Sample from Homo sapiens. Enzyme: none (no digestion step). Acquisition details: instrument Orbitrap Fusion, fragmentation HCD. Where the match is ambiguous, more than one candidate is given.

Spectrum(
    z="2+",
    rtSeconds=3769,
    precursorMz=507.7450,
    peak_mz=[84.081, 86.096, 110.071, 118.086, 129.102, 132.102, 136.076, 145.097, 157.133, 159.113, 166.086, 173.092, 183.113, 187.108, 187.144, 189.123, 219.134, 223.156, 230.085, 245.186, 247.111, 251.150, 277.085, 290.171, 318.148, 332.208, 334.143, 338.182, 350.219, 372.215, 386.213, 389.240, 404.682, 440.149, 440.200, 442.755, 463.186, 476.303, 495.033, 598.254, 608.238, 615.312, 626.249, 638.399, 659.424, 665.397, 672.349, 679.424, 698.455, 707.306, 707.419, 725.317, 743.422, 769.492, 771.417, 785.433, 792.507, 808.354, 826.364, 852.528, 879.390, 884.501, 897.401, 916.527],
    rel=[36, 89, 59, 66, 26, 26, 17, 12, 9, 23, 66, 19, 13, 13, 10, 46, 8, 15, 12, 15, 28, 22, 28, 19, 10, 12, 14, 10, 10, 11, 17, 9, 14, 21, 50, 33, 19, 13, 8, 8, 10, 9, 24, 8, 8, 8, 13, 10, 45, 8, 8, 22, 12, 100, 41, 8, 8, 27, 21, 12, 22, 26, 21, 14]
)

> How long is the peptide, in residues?
9 amino acid residues.

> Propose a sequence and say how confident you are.
SVM[+15.9949]EYVTAV, very strong, 99%

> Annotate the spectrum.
[(118.086, "y1"), (189.123, "y2"), (290.171, "y3"), (389.240, "y4"), (187.108, "b2"), (334.143, "b3"), (463.186, "b4"), (626.249, "b5"), (725.317, "b6"), (826.364, "b7"), (897.401, "b8"), (608.238, "b5-H2O"), (707.306, "b6-H2O"), (808.354, "b7-H2O"), (879.390, "b8-H2O"), (159.113, "a2"), (598.254, "a5"), (440.149, "int M[+15.9949]EY"), (136.076, "imm. Y")]
Likely also present: VM[+15.9949]APRTVLL (2+, m/z 508.30): y1 132.102, y2 245.186, b2 247.111, b3 318.148, b6 672.349, y6 698.455, y7 769.492, b7 771.417, b8 884.501, y8 916.527